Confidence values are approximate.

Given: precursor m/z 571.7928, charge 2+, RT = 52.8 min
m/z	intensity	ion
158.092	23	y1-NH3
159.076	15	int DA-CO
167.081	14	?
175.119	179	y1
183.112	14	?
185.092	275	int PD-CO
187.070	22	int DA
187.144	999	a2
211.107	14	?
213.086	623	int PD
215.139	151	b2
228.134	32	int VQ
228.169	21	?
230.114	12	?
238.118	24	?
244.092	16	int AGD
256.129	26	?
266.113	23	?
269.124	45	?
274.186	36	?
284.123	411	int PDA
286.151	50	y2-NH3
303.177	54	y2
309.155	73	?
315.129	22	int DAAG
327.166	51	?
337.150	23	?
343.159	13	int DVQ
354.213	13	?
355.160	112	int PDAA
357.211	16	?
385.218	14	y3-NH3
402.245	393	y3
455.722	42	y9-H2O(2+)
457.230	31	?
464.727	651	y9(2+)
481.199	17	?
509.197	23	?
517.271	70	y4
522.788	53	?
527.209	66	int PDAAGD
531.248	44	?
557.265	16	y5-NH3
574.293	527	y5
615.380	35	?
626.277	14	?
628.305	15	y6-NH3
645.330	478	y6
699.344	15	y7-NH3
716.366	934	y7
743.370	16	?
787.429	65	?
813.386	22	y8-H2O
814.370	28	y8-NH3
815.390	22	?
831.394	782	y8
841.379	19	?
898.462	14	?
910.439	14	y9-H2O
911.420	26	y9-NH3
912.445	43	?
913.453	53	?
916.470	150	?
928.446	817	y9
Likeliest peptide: TLPDAAGDVQR
P(correct): 99%
Modifications: none
Mass error: -1.5 ppm
Share of listed intensity explained: 89%
Bond coverage: 9 of 10
From protein: methylmalonate-semialdehyde dehydrogenase (CoA acylating) (mmsA, Q5LRC6)
Taxon: Ruegeria pomeroyi
Observed mass: 1141.571 Da
Likely interfering peptide: VKEGDVIEVR, charge 2, m/z 572.32; its peaks: b2 228.169, y2 274.186, b3 357.211, y5 615.380, y7 787.429, y8 916.470

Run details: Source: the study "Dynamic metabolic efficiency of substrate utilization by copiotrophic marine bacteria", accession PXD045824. Species listed for the study: Alteromonas macleodii and Ruegeria pomeroyi DSS-3. Recorded for this sample: strain: DSS-3; material: cells; medium: acetate. Digestion protease: trypsin. Data acquired on Orbitrap Fusion.